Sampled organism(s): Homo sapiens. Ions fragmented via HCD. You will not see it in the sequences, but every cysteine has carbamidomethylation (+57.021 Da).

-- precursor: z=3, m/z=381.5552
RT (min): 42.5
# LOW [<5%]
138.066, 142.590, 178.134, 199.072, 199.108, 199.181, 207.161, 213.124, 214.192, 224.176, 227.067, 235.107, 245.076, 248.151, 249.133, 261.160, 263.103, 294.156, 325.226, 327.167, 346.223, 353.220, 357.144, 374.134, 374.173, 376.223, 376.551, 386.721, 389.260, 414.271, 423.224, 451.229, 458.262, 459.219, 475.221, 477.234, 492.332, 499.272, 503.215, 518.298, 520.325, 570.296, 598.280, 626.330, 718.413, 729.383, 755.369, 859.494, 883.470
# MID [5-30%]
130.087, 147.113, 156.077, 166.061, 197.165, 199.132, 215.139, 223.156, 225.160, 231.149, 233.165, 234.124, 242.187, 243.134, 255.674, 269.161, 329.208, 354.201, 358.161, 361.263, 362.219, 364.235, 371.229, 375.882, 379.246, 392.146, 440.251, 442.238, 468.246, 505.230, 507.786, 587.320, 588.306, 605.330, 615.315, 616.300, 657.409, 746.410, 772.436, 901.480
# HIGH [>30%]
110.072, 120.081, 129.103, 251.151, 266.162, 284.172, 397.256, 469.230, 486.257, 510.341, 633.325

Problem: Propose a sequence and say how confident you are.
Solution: KIEDFILHK 0.99

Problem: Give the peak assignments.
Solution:
  110.072 imm H
  120.081 imm F
  129.103 y1-H2O
  130.087 y1-NH3
  142.590 y2^2
  147.113 y1
  199.132 y3^2
  214.192 a2
  215.139 int. IE-CO
  223.156 int. LH-CO
  224.176 b2-H2O
  225.160 b2-NH3
  227.067 int. ED-H2O
  233.165 int. FI-CO
  235.107 int. DF-CO
  242.187 b2
  243.134 int. IE
  245.076 int. ED
  251.151 int. LH
  255.674 y4^2
  261.160 int. FI
  263.103 int. DF
  266.162 y2-H2O
  284.172 y2
  329.208 y5^2
  353.220 b3-H2O
  354.201 b3-NH3
  358.161 int. IED
  364.235 int. ILH
  371.229 b3
  374.134 int. EDF-H2O
  375.882 prec-NH3^3
  379.246 y3-H2O
  386.721 y6^2
  392.146 int. EDF
  397.256 y3
  442.238 y7-H2O^2
  458.262 a4
  468.246 b4-H2O
  469.230 b4-NH3
  486.257 b4
  492.332 y4-H2O
  499.272 y8-NH3^2
  505.230 int. IEDF
  507.786 y8^2
  510.341 y4
  605.330 a5
  615.315 b5-H2O
  616.300 b5-NH3
  633.325 b5
  657.409 y5
  718.413 a6
  729.383 b6-NH3
  746.410 b6
  772.436 y6
  859.494 b7
  883.470 y7-H2O
  901.480 y7

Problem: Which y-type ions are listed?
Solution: y1, y2, y3, y4, y5, y6, y7 and y8.